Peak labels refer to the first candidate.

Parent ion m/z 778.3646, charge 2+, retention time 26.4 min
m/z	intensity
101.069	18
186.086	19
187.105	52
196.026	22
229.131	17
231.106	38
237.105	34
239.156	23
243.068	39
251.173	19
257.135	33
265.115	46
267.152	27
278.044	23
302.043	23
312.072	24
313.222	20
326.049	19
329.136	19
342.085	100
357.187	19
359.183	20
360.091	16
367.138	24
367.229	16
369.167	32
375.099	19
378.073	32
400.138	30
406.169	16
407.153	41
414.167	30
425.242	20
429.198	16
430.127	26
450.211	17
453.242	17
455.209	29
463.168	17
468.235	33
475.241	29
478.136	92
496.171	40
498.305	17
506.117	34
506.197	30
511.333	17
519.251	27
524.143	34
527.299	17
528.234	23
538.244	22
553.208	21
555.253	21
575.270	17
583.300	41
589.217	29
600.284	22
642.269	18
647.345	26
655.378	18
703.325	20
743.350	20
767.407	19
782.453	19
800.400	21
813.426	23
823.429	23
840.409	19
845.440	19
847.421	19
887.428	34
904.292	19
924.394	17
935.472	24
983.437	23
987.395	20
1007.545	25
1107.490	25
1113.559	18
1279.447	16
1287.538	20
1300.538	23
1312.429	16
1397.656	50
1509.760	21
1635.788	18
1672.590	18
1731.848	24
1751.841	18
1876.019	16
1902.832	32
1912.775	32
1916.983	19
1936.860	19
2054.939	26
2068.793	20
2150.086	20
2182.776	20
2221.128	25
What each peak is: no assignments
Proposed sequence: no confident match

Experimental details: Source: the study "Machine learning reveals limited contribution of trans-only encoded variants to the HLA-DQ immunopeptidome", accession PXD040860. The sample was obtained from Homo sapiens. Experimental condition: run type: fraction series; strain: IHW09090; material: HLA-homozygous B lymphoblastoid cells; medium: RPMI with 15% fetal bovine serum and sodium pyruvate; extract: HLA-DQ-bound peptides (SPVL3 antibody affinity eluate); fraction: RP-HPLC fraction 21. The peptides under study were measured in the absence of a protease digestion step. The instrument in this experiment was TripleTOF 5600.